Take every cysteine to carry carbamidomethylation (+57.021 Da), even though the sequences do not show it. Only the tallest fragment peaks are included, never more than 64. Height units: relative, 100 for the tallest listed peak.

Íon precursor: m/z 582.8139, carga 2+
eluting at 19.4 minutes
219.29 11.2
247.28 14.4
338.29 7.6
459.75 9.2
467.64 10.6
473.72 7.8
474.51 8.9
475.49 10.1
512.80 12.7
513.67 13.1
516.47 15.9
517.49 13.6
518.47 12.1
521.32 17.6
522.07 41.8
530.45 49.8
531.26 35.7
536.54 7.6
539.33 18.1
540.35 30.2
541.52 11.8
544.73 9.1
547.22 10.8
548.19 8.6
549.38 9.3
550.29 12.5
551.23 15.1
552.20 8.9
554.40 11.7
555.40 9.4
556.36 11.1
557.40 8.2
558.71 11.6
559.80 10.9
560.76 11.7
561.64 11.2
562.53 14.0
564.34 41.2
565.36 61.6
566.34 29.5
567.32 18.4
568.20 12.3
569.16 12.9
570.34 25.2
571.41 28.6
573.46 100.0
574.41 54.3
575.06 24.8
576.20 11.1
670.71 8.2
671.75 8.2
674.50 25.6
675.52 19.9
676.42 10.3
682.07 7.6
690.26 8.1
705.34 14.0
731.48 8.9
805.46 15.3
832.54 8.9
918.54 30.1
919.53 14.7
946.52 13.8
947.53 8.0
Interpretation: VFIDKQTNLS
ID confidence: 0.99
Modifications: none; Molecular formula: C52H85N13O17; Error: -4.6 ppm; Share of listed intensity explained: 27%; Cleavages seen: 8 of 9
Annotated peaks: y(2) or a(2) 219.29, b(2) 247.28, b(8)(2+) 473.72, b(4) 475.49, b(9)(2+) 530.45, y(5) 562.53, parent-H2O(2+) 573.46, y(6) 690.26, b(6) 731.48, y(7) 805.46, b(7) 832.54, y(8) 918.54, y(8) 13C 919.53, b(8) 946.52, b(8) 13C 947.53

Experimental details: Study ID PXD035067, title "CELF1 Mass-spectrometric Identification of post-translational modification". Sample: Homo sapiens. Conditions of this sample: strain: MCF-10A; material: cells, GFP-CELF1 immunoprecipitate gel band; genotype: overexpression of GFP-tagged wild-type CELF1; extract: trypsin digest. Enzyme used for proteolysis: trypsin. Instrument used: Orbitrap Fusion Lumos. Fragmentation used: CID. Fragment tolerance: 0.5 m/z.